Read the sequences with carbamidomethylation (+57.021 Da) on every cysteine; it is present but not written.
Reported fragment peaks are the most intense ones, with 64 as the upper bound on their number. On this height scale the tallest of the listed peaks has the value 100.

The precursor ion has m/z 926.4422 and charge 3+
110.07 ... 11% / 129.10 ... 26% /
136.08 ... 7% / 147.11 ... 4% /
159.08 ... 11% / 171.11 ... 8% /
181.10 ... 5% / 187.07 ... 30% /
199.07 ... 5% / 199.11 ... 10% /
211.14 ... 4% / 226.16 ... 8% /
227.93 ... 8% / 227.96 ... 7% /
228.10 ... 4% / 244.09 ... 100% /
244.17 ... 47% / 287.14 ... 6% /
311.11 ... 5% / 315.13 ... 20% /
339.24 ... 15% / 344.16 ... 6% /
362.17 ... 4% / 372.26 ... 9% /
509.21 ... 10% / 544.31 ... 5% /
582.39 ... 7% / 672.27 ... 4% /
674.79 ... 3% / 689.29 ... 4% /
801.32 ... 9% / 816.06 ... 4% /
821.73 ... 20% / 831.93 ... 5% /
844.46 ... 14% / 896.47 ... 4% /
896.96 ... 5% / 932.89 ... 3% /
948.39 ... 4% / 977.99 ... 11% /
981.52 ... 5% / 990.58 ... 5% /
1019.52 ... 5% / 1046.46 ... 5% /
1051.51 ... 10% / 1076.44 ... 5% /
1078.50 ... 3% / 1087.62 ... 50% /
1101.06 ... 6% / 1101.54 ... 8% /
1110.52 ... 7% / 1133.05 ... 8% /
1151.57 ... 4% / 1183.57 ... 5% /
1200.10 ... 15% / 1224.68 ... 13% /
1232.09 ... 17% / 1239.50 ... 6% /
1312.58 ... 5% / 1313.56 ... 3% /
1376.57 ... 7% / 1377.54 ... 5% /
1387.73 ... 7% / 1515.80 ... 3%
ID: DAGAPTYM[Oxidation]YEFQYHPSFSSPLKPK (prob. 0.90)
Formula: C129H181N29O38S
Error: +7.4 ppm
Bond coverage: 18 of 23
Observed mass: 2776.305 Da
Stretches of unproven order: D1-A2, S16-S19, P20-L21
Fragment matches: 110.07 -> immonium H | 129.10 -> y(1)-H2O | 136.08 -> immonium Y | 147.11 -> y(1) | 159.08 -> a(2) | 171.11 -> int(PT-CO) | 181.10 -> int(PT-H2O) | 187.07 -> b(2) | 199.11 -> int(PT) | 211.14 -> int(PL) | 226.16 -> y(2)-H2O | 244.09 -> b(3) | 244.17 -> y(2) | 287.14 -> a(4) | 311.11 -> int(YM[Oxidation]) | 315.13 -> b(4) | 339.24 -> int(PLK) | 344.16 -> int(PTY-H2O) | 362.17 -> int(PTY) | 372.26 -> y(3) | 509.21 -> int(PTYM[Oxidation]) | 544.31 -> y(10)^2+ | 582.39 -> y(5) | 672.27 -> int(PTYM[Oxidation]Y) | 801.32 -> int(PTYM[Oxidation]YE) | 831.93 -> y(14)^2+ | 896.47 -> y(15)^2+ | 977.99 -> y(16)^2+ | 990.58 -> y(9) | 1051.51 -> y(17)^2+ | 1087.62 -> y(10) | 1133.05 -> y(18)^2+ | 1151.57 -> y(19)-CH4SO^2+ | 1183.57 -> y(19)^2+ | 1200.10 -> y(20)-CH4SO^2+ | 1224.68 -> y(11) | 1232.09 -> y(20)^2+ | 1387.73 -> y(12) | 1515.80 -> y(13)

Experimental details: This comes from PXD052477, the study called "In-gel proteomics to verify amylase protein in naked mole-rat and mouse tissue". Species listed for the study: Mus musculus and Heterocephalus glaber. Sample conditions: extract: in-gel tryptic digest. enzyme=trypsin. Instrument: Orbitrap Exploris 480, HCD.